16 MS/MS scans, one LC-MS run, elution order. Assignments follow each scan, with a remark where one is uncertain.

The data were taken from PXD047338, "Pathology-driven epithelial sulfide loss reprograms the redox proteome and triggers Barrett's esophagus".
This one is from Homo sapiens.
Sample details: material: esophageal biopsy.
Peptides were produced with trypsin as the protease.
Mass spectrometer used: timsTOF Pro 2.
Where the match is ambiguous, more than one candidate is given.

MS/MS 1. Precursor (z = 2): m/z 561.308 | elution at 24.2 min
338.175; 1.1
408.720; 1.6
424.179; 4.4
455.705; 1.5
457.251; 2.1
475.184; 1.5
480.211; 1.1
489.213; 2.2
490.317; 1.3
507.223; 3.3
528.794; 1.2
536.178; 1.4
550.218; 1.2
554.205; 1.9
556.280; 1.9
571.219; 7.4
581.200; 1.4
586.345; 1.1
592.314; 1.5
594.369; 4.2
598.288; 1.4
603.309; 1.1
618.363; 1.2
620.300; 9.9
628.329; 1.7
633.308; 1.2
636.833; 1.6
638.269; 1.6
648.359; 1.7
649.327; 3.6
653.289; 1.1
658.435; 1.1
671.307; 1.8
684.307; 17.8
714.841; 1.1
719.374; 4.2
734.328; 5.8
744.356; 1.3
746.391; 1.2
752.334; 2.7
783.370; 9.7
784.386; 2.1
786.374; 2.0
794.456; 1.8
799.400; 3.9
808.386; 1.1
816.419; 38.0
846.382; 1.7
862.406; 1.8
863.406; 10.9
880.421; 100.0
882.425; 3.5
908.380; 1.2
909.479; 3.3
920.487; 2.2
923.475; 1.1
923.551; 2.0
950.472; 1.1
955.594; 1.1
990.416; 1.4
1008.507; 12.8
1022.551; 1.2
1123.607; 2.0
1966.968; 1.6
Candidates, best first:
#1 IKPVLM(ox)M(diox)NK: very likely
Mods: oxidation on M6 and dioxidation on M7
Elemental formula: C48H88N12O14S2
Calculated mass: 1120.5984 Da
Explained intensity: 70%
Protein: Elongation factor 2 (EEF2, P13639)
Protein positions: 151-159
Organism: Homo sapiens
Interpreted peaks: 880.421 (y7) | 816.419 (y7-CH4SO) | 684.307 (y5) | 1008.507 (y8) | 863.406 (y7-NH3) | 620.300 (y5-CH4SO) | 783.370 (y6) | 571.219 (y4) | 424.179 (y3) | 719.374 (y6-CH4SO) | 507.223 (y4-CH4SO) | 554.205 (y4-NH3)

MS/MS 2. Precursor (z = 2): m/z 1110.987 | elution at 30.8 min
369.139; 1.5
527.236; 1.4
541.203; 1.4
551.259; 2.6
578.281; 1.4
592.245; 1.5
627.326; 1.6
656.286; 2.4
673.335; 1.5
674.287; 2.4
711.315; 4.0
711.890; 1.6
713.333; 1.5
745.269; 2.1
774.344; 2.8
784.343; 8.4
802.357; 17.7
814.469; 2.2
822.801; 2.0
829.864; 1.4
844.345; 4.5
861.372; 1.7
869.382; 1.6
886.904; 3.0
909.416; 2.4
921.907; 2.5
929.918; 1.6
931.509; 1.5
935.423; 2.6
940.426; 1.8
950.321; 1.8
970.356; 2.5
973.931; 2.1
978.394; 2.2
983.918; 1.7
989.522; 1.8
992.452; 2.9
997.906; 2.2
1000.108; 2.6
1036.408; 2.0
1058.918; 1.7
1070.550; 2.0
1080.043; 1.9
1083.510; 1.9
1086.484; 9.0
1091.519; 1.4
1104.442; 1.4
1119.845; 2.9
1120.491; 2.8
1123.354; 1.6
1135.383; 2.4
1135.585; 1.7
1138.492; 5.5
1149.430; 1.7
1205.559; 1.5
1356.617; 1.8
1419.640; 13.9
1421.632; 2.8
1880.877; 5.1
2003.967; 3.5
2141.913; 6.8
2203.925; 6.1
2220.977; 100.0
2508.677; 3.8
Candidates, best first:
#1 VSEEQTQPPSPAGAGM(ox)STAM(ox)GR: long shot
Interpreted peaks: 2220.977 (precursor) | 802.357 (b7) | 1419.640 (y15) | 784.343 (b7-H2O) | 1138.492 (y12) | 1120.491 (y12-H2O) | 774.344 (y16++) | 551.259 (y5) | 656.286 (b6-H2O) | 674.287 (b6) | 1083.510 (b10)

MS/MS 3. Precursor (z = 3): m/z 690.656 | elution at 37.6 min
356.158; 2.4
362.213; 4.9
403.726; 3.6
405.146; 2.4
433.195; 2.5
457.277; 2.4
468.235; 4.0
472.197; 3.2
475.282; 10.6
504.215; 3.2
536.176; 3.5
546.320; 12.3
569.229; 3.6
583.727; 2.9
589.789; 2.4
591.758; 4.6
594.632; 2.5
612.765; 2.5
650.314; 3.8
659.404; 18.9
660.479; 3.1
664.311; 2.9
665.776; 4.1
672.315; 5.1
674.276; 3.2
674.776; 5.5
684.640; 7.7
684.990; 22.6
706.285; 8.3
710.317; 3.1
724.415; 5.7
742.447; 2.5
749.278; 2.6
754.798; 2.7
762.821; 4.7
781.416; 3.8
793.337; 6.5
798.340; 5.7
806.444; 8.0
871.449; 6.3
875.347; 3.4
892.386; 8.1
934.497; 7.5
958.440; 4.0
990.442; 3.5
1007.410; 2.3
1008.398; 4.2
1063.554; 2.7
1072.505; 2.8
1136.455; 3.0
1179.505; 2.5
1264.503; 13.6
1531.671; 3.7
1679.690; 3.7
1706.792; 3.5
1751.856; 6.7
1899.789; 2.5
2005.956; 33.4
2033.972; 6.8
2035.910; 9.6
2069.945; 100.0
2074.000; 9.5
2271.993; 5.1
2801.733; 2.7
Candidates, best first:
#1 GPM(diox)SMKEVDEQM(ox)LAIQSK: likely
#2 GPMSM(diox)KEVDEQM(ox)LAIQSK: long shot
Protein: Tubulin beta-6 chain (TUBB6, Q9BUF5)
Protein positions: 319-336
Organism: Homo sapiens
Interpreted peaks, assuming the first: 2069.945 (precursor) | 684.990 (precursor-NH3+++) | 659.404 (y6) | 1264.503 (b11) | 546.320 (y5) | 475.282 (y4) | 706.285 (b12++) | 892.386 (b8) | 806.444 (y7) | 684.640 (precursor-H2O+++) | 934.497 (y8) | 793.337 (b7) | 798.340 (b14++) | 762.821 (b13++) | 958.440 (y16++) | 1531.671 (b14-CH4SO) | 403.726 (y7++) | 536.176 (b5) | 875.347 (b8-NH3) | 504.215 (b9++) | 1136.455 (b10) | 1063.554 (y9) | 742.447 (y7-CH4SO) | 589.789 (y10++) | 405.146 (b4) | 457.277 (y4-H2O) | 1007.410 (b9)

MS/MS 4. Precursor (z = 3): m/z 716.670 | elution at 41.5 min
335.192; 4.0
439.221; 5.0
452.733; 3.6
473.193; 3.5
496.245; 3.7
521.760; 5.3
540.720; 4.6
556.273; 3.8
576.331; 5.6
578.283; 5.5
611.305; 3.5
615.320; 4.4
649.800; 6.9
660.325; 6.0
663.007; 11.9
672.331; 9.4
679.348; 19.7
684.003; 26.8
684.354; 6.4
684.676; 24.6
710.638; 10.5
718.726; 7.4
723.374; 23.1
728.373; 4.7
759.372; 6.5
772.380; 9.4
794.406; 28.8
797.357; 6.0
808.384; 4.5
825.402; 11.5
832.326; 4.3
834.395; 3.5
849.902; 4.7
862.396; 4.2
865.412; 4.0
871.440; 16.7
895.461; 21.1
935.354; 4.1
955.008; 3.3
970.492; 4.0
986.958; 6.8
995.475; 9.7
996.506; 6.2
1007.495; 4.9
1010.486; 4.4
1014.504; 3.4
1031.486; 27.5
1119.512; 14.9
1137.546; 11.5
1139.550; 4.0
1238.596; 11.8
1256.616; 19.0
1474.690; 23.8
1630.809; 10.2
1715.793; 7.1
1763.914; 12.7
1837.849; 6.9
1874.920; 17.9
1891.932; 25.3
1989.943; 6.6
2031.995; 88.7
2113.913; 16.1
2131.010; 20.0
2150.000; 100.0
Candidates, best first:
#1 SAELNKEVS(ph)TNTAM(ox)IQTSK: likely
#2 SAELNKEVST(ph)NTAM(ox)IQTSK: long shot
Protein: Keratin, type I cytoskeletal 13 (KRT13, P13646)
Protein positions: 300-318
Organism: Homo sapiens
Interpreted peaks, assuming the first: 794.406 (y7) | 684.003 (precursor-H3PO4+++) | 1891.932 (y17-H3PO4) | 1474.690 (b14-H3PO4) | 723.374 (y6) | 895.461 (y8) | 1256.616 (b12-H3PO4) | 871.440 (b8) | 825.402 (y15-H3PO4++) | 995.475 (y17++) | 772.380 (b7) | 1715.793 (b16-H3PO4) | 986.958 (y17-NH3++) | 1989.943 (y17) | 576.331 (y5) | 578.283 (b11-H3PO4++) | 439.221 (y8-H2O++) | 808.384 (y14-H2O++) | 335.192 (y3) | 865.412 (y15-H2O++) | 496.245 (y9-H2O++)

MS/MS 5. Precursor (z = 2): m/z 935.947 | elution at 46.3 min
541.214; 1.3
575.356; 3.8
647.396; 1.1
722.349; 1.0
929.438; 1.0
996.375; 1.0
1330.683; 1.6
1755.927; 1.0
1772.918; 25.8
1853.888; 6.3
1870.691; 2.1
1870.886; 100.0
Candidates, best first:
#1 KSTGS(ph)PTQETQAPFIAK: toss-up
#2 KS(ph)TGSPTQETQAPFIAK: long shot
#3 KST(ph)GSPTQETQAPFIAK: long shot
Interpreted peaks, assuming the first: 1870.886 (precursor) | 575.356 (y5) | 1330.683 (y12)

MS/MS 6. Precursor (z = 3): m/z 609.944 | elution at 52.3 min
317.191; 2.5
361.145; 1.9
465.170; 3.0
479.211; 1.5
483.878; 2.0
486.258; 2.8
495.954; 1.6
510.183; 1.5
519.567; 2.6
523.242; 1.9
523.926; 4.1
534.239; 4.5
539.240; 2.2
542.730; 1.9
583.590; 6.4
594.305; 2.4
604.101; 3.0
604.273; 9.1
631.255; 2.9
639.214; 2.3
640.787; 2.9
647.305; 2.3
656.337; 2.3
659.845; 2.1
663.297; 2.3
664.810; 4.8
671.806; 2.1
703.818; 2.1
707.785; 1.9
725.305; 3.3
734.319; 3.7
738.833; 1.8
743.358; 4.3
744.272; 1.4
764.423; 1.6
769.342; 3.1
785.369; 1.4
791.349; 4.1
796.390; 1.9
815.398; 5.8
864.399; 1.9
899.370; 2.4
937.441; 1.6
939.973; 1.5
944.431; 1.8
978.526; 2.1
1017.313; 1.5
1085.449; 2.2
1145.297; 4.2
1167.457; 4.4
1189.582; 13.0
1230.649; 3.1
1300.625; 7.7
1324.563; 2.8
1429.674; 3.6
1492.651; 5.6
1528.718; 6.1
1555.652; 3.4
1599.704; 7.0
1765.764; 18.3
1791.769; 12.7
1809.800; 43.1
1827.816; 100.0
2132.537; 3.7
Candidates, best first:
#1 DLAGEEAFRAPNTDAAR and an aluminium ion in place of three protons (+23.958 Da), position not fixed by the fragments: toss-up
Interpreted peaks: 1827.816 (precursor) | 1189.582 (y11) | 604.273 (precursor-NH3+++) | 1599.704 (y15) | 815.398 (y8) | 791.349 (y15-H2O++) | 486.258 (y9++) | 317.191 (y3) | 647.305 (y6) | 639.214 (b6) | 663.297 (y12-NH3++) | 671.806 (y12++) | 542.730 (b10++)

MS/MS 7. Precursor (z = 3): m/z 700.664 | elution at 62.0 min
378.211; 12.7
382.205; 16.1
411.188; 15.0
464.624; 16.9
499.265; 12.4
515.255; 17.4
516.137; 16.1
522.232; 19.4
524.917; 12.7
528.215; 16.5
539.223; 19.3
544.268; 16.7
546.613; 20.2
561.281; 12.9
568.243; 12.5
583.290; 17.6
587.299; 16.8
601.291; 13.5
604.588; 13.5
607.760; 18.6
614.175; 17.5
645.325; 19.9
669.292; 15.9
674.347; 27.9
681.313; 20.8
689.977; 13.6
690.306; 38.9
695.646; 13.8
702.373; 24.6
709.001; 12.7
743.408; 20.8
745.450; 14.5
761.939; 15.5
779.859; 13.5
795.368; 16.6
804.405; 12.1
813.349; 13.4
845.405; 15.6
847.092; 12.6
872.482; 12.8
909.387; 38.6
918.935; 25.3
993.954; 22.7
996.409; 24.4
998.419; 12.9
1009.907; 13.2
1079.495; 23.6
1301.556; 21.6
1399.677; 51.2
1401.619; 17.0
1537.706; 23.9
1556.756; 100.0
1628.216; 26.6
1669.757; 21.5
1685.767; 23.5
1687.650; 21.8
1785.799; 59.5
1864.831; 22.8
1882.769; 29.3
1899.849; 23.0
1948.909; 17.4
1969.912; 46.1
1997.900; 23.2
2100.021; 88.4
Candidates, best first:
#1 LSNTQGVVSAFSTM(diox)M(ox)SVHR: likely
Interpreted peaks: 1785.799 (y16) | 1969.912 (y18-NH3) | 909.387 (y7) | 996.409 (y8) | 1899.849 (y17) | 993.954 (y18++) | 1301.556 (y11) | 645.325 (y5) | 607.760 (y10++) | 583.290 (b6-H2O) | 544.268 (b5) | 601.291 (b6)

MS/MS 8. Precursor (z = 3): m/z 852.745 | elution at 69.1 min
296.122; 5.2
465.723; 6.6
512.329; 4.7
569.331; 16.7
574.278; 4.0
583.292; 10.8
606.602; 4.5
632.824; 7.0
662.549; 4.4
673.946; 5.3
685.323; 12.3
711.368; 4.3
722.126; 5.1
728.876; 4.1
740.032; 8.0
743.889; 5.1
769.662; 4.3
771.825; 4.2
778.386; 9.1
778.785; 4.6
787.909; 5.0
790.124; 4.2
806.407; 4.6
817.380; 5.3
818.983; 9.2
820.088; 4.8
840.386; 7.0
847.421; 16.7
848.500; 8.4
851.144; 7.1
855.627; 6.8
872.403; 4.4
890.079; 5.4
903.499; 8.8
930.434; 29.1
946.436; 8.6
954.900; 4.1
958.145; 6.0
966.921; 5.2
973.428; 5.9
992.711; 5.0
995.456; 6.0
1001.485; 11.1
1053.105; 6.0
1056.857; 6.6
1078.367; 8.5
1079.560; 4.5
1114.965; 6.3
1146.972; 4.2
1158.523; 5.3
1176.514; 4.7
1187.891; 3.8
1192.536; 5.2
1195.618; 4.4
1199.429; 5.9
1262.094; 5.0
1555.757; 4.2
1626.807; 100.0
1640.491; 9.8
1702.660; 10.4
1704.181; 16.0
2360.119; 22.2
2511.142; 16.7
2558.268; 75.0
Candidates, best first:
#1 QLRPEHFQEVGYAAPPS(ph)PPLSR: toss-up
Interpreted peaks: 1626.807 (b14) | 930.434 (y8) | 569.331 (y5) | 1001.485 (y9) | 583.292 (b9++) | 778.386 (b13++) | 903.499 (y9-H3PO4) | 632.824 (b10++) | 465.723 (y8++) | 820.088 (precursor-H3PO4+++) | 1555.757 (b13) | 574.278 (b9-H2O++)

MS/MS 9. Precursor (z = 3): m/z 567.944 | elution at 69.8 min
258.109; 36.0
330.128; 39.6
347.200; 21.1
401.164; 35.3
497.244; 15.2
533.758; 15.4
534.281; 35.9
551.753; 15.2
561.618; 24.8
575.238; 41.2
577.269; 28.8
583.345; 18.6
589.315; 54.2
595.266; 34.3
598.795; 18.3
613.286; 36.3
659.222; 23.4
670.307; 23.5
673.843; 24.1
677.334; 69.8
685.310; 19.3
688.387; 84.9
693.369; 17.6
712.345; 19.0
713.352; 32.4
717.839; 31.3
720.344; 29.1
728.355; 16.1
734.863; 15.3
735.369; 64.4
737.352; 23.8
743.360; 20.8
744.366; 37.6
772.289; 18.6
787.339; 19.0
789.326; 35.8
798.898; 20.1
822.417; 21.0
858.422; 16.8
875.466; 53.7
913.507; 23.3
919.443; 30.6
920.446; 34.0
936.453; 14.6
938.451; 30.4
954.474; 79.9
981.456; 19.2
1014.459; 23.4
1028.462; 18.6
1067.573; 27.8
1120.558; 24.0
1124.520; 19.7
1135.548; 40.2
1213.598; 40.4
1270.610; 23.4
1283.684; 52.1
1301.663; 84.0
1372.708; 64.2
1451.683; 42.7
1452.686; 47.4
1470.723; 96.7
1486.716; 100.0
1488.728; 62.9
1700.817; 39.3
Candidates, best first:
#1 DVDAAYLNKVELEAK, carrying an aluminium ion in place of three protons (+23.958 Da) at an undetermined site: very likely
Protein: Keratin, type II cytoskeletal 4 (KRT4, P19013)
Protein positions: 247-261
Organism: Homo sapiens
Interpreted peaks: 1470.723 (y13-NH3) | 1301.663 (y11) | 954.474 (y8) | 735.369 (y13-H2O++) | 1372.708 (y12) | 1213.598 (y10-NH3) | 330.128 (b3) | 744.366 (y13++) | 613.286 (y5) | 258.109 (internal DAA) | 534.281 (y9++) | 401.164 (b4) | 595.266 (y5-H2O) | 1067.573 (y9) | 822.417 (y7-H2O) | 712.345 (y6)

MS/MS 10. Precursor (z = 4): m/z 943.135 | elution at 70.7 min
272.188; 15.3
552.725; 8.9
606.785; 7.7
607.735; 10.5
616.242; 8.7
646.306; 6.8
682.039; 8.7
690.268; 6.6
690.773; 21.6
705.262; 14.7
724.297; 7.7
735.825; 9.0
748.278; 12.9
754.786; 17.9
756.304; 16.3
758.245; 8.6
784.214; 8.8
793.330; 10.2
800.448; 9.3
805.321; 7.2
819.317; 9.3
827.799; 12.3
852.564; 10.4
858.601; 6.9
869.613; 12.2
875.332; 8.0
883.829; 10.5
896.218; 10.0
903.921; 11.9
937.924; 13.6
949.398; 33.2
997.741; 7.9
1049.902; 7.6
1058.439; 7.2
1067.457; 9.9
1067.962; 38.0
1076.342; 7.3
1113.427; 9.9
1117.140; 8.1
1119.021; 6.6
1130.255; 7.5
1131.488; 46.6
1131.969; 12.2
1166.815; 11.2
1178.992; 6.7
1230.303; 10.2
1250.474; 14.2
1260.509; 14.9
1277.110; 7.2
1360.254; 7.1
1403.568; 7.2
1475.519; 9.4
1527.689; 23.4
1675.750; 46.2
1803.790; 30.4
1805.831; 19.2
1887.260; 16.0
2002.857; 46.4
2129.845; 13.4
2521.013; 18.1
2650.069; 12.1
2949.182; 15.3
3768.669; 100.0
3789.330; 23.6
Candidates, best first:
#1 SSVM(ox)RENEN(deam)GEEEEEEAEFGEEDLFHQQGDPR: very likely
Mods: oxidation on M4 and deamidation on N9
Elemental formula: C153H225N43O67S
Calculated mass: 3768.5242 Da
Explained intensity: 30%
Protein: Lamin-B2 (LMNB2, Q03252)
Protein positions: 580-611
Organism: Homo sapiens
Interpreted peaks: 1131.488 (y19++) | 949.398 (b8) | 1803.790 (y15) | 1527.689 (y13) | 754.786 (b13++) | 1260.509 (y21++) | 1250.474 (b11) | 937.924 (y16++) | 1166.815 (b30+++) | 883.829 (b15++) | 1113.427 (b19-NH3++) | 819.317 (b14++) | 735.825 (y12++) | 552.725 (b10-NH3++) | 1117.140 (y28+++) | 875.332 (b15-NH3++) | 606.785 (y10++) | 1058.439 (y18-NH3++) | 690.268 (b12++)

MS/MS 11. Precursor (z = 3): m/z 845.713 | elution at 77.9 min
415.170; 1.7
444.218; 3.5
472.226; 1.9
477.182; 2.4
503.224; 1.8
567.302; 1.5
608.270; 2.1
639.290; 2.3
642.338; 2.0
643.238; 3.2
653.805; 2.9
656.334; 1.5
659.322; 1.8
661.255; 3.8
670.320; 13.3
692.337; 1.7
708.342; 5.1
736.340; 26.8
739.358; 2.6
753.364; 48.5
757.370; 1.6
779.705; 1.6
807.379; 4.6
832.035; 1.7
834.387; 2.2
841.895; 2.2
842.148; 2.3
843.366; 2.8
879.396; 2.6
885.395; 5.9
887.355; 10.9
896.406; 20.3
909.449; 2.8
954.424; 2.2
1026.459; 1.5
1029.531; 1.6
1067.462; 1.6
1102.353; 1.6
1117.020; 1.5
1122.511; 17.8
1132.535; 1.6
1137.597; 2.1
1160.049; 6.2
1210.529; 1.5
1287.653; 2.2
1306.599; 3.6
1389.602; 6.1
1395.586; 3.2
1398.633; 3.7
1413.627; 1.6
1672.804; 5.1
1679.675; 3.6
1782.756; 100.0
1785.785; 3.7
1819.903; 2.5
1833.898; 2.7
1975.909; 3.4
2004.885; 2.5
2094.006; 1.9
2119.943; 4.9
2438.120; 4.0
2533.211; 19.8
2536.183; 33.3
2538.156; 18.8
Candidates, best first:
#1 WGGNPLQPPTT(ph)PSPEPEPEPDGR: likely
#2 WGGNPLQPPT(ph)TPSPEPEPEPDGR: long shot
Protein: Protein-glutamine gamma-glutamyltransferase K (TGM1, P22735)
Protein positions: 12-34
Organism: Homo sapiens
Interpreted peaks, assuming the first: 1782.756 (y16) | 753.364 (b7) | 736.340 (b7-NH3) | 896.406 (y8) | 1122.511 (y10) | 670.320 (y6) | 1389.602 (y13-H3PO4) | 1306.599 (y12) | 444.218 (y4) | 1395.586 (b13-H2O) | 653.805 (y12++) | 843.366 (y15++) | 879.396 (y8-NH3) | 415.170 (b4) | 1413.627 (b13)

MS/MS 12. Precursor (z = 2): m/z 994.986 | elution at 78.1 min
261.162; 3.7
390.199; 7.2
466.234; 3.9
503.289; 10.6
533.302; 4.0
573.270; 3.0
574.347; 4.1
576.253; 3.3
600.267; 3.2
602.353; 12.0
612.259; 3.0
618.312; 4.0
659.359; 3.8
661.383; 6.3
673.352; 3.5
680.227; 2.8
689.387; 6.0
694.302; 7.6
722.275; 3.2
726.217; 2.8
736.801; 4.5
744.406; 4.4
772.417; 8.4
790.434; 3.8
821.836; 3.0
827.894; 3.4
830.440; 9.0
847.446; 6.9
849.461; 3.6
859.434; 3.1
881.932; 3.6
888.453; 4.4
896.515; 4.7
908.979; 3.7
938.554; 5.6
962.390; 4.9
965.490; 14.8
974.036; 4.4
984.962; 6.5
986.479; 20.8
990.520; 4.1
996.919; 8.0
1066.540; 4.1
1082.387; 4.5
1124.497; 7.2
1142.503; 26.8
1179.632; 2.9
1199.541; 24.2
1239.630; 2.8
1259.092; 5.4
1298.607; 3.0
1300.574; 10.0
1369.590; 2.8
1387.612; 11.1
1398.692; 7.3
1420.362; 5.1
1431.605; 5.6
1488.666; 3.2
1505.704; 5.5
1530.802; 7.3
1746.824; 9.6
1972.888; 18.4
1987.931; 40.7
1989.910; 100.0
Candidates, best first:
#1 LEFIVSTGP(ox)YPSESAM(ox)TK: long shot
#2 LEFIVSTGPYP(ox)SESAM(ox)TK: long shot
Interpreted peaks, assuming the first: 1142.503 (y10) | 1199.541 (y11) | 986.479 (precursor-NH3++) | 602.353 (b5) | 1387.612 (y13) | 503.289 (b4) | 1300.574 (y12) | 1746.824 (y16) | 772.417 (b7-H2O) | 694.302 (y13++) | 1124.497 (y10-H2O) | 390.199 (b3) | 847.446 (b8) | 689.387 (b6) | 1505.704 (b14-H2O) | 618.312 (y6-CH4SO) | 466.234 (y4) | 790.434 (b7) | 600.267 (y11++) | 1369.590 (y13-H2O)

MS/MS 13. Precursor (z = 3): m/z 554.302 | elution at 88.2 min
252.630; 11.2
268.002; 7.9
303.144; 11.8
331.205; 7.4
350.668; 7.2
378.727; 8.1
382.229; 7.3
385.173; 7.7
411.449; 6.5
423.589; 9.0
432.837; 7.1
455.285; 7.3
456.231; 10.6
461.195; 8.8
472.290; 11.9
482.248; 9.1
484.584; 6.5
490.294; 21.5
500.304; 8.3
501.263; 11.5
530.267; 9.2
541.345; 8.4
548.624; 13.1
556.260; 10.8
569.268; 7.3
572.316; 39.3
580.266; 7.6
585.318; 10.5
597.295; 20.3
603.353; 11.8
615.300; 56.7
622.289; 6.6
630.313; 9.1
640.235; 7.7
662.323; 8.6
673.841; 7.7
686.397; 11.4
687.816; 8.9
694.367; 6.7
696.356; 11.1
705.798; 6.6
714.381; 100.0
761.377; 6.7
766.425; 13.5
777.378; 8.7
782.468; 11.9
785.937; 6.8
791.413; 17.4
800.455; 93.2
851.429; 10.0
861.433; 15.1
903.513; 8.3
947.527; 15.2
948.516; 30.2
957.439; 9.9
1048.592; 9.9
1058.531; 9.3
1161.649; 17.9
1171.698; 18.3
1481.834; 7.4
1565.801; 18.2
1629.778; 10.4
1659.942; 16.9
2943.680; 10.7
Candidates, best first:
#1 KGTDVNVFNT(-h2o)ILTTR: long shot
Interpreted peaks: 714.381 (b7) | 800.455 (y7) | 615.300 (b6) | 572.316 (y10-NH3++) | 490.294 (y4) | 597.295 (b6-H2O) | 947.527 (y8) | 861.433 (b8) | 548.624 (precursor-NH3+++) | 472.290 (y4-H2O) | 501.263 (b5) | 696.356 (b7-H2O) | 1058.531 (b10) | 385.173 (b4-NH3)

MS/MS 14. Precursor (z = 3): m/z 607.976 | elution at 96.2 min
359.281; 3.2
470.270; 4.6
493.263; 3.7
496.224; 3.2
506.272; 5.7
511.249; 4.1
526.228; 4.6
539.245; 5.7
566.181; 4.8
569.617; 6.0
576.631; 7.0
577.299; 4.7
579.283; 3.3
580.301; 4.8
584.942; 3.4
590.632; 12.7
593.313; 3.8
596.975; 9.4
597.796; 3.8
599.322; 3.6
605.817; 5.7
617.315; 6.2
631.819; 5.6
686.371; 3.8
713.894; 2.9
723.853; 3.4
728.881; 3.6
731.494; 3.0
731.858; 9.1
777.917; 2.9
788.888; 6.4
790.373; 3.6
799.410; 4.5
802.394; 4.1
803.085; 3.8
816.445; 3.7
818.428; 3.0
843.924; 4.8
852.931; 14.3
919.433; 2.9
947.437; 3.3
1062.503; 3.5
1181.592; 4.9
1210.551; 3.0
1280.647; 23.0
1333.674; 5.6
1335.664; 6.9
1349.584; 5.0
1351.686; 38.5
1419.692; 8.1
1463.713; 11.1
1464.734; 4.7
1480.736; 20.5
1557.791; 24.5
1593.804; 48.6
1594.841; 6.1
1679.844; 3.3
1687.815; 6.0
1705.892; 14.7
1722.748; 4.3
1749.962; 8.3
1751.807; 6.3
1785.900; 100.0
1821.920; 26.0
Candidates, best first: unidentified

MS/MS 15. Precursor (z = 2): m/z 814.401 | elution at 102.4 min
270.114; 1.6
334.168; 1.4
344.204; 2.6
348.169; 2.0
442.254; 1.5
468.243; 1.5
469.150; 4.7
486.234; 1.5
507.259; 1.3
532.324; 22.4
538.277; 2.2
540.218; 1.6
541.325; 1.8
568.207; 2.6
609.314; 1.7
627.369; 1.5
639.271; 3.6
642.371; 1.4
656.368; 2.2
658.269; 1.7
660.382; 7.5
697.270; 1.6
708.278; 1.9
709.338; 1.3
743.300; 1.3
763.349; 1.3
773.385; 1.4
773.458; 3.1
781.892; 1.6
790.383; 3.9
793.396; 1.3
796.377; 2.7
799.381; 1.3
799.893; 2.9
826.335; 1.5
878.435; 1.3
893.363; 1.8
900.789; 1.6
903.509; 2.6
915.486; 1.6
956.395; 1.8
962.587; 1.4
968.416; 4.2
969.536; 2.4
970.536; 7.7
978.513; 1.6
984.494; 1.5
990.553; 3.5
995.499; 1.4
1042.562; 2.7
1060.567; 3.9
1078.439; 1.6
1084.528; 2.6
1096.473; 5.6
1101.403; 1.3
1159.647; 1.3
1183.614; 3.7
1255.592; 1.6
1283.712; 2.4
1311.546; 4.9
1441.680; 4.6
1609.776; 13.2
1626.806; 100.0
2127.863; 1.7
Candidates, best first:
#1 SVEEVASEIQPFLR + an aluminium ion in place of three protons (+23.958 Da) (site open): toss-up
Interpreted peaks: 532.324 (y4) | 660.382 (y5) | 1096.473 (b10) | 469.150 (b4) | 1441.680 (y12) | 968.416 (b9) | 1042.562 (y9-H2O) | 708.278 (b7-H2O) | 468.243 (internal EIQP) | 1159.647 (y10)

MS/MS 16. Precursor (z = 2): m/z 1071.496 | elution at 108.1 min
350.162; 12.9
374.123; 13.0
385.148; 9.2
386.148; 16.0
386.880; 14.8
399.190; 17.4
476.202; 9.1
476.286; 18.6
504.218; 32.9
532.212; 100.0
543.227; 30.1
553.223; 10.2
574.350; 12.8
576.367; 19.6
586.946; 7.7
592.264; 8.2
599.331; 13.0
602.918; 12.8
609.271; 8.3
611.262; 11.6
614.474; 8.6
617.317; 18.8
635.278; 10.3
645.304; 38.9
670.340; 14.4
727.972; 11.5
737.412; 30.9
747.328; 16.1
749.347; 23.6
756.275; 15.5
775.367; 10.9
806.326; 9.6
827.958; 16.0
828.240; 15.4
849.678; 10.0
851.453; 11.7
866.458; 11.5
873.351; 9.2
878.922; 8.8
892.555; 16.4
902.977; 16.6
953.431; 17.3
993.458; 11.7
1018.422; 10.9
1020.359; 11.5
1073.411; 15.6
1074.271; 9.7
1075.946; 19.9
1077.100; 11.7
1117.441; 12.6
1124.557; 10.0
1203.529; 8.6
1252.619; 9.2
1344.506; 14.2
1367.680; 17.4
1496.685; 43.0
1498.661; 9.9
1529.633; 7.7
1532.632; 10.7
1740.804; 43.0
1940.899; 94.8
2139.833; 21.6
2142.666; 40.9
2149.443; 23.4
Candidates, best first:
#1 QAWFIEN(deam)EEQEYVQTVK: toss-up
#2 QAWFIENEEQ(deam)EYVQTVK: long shot
Interpreted peaks, assuming the first: 1496.685 (y12) | 737.412 (y6) | 574.350 (y5) | 866.458 (y7) | 775.367 (b6) | 1252.619 (y10) | 878.922 (y14++)